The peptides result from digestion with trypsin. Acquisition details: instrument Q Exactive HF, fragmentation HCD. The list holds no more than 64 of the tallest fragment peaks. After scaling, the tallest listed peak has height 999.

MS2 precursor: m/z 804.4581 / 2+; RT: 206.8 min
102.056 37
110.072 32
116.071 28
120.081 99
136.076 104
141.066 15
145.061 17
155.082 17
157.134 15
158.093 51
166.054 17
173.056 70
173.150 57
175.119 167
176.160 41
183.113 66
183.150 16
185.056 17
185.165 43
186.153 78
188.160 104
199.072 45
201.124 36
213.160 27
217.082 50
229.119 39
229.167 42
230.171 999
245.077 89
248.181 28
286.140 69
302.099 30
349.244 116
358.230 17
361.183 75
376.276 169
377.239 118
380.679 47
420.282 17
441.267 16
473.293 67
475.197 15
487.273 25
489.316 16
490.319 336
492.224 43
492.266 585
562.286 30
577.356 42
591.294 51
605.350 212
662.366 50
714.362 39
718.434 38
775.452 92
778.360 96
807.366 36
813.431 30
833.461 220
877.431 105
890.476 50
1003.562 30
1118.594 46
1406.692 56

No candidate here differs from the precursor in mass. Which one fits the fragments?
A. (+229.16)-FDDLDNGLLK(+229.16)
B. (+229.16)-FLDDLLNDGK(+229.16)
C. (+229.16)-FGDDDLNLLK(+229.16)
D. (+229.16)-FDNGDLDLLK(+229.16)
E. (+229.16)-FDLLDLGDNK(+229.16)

E, sequence (+229.16)-FDLLDLGDNK(+229.16).

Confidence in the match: 99%
Fragment assignments:
y1	376.276
y2	490.319
y4	662.366
y5	775.452
y6	890.476
b1	377.239
b2	492.266
b3	605.350
b4	718.434
b5	833.461
b7	1003.562
b8	1118.594
y2-NH3	473.293
a1	349.244
a3	577.356
int GD-CO	145.061
int GD	173.056
int DL-CO	201.124
int DL	229.119
int DLG	286.140
imm. F	120.081
tag ion	230.171